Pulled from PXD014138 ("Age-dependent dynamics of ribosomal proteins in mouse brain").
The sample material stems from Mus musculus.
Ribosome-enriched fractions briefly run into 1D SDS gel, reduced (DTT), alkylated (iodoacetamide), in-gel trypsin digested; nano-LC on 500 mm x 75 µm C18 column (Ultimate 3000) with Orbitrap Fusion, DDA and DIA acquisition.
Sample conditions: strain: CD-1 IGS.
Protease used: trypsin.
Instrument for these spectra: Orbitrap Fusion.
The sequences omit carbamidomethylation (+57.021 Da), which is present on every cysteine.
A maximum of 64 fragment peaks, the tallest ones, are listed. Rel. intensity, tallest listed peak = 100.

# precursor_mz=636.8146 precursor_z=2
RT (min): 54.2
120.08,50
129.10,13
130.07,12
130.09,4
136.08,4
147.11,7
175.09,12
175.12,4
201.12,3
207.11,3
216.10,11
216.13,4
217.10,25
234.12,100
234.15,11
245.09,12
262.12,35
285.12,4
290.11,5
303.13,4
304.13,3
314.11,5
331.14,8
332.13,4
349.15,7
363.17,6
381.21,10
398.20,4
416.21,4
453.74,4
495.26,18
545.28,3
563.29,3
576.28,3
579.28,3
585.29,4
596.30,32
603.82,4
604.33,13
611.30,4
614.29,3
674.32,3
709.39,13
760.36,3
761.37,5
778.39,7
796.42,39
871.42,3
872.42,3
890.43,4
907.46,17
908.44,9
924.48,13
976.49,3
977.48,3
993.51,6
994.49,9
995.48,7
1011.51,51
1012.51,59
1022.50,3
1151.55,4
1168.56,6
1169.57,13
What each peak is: Imm-F 120.08, y(1)-H2O 129.10, y(1)-NH3 130.09, y(1) 147.11, SL internal 201.12, SQ internal 216.10, y(2)-H2O 216.13, a(2) 234.12, y(2) 234.15, b(2)-NH3 245.09, b(2) 262.12, SQS-H2O internal 285.12, SQS internal 303.13, b(3)-H2O 331.14, b(3)-NH3 332.13, b(3) 349.15, FSQ internal 363.17, y(3) 381.21, SQSL internal 416.21, y(8)-H2O 2+ 453.74, y(4) 495.26, y(5)-NH3 579.28, y(5) 596.30, y(6) 709.39, b(7)-H2O 760.36, y(7) 796.42, y(8)-NH3 907.46, y(8) 924.48, y(9)-H2O 993.51, y(9)-NH3 994.49, y(9) 1011.51, y(9) 13C 1012.51
Shortlist:
- NFSQSLTNFSK (confidence 99%)
Elemental formula: C56H85N15O19; Monoisotopic mass: 1271.6146 Da; Bonds covered: 9 of 10; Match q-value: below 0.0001; Neutral mass: 1271.615 Da; Residues whose order the peaks leave open: N1-F2